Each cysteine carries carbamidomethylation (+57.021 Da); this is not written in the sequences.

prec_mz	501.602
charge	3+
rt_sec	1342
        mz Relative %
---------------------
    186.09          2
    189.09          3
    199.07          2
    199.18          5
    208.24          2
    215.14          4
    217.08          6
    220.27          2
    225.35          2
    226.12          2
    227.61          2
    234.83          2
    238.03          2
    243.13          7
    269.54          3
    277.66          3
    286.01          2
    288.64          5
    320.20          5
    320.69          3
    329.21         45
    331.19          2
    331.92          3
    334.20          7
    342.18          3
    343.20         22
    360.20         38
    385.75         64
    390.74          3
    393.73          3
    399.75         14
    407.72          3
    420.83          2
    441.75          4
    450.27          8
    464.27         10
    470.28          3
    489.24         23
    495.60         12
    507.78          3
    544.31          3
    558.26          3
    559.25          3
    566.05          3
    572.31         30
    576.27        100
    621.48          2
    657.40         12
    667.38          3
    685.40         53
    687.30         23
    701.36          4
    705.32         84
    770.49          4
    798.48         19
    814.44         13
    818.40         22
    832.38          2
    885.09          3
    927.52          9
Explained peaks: 186.09 = int GQ; 189.09 = int ES-CO; 199.07 = int ES-H2O; 215.14 = int EI-CO; 217.08 = int ES; 243.13 = int EI; 277.66 = b5-H2O^2+; 288.64 = y5^2+; 334.20 = b6-H2O^2+; 343.20 = b6^2+; 360.20 = y3; 390.74 = b7-H2O^2+; 399.75 = b7^2+; 464.27 = b8^2+; 489.24 = y4; 495.60 = parent-H2O^3+; 507.78 = b9^2+; 558.26 = y5-H2O; 559.25 = y5-NH3; 572.31 = b5; 576.27 = y5; 657.40 = a6; 667.38 = b6-H2O; 685.40 = b6; 687.30 = y6-H2O; 705.32 = y6; 770.49 = a7; 798.48 = b7; 818.40 = y7; 927.52 = b8
Assignment: SKRAEILESEGQR 0.99
Modified residues: none; Molecular formula: C61H107N21O23; Backbone bonds with an ion: 6 of 12; Precursor neutral mass: 1501.784 Da; Order not shown by the fragments: S1-E5, G11-R13

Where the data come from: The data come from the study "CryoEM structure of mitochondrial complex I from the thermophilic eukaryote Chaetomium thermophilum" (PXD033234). The sample was prepared from Thermochaetoides thermophila. Digestion enzyme: trypsin. Setup: Orbitrap Fusion Lumos, HCD.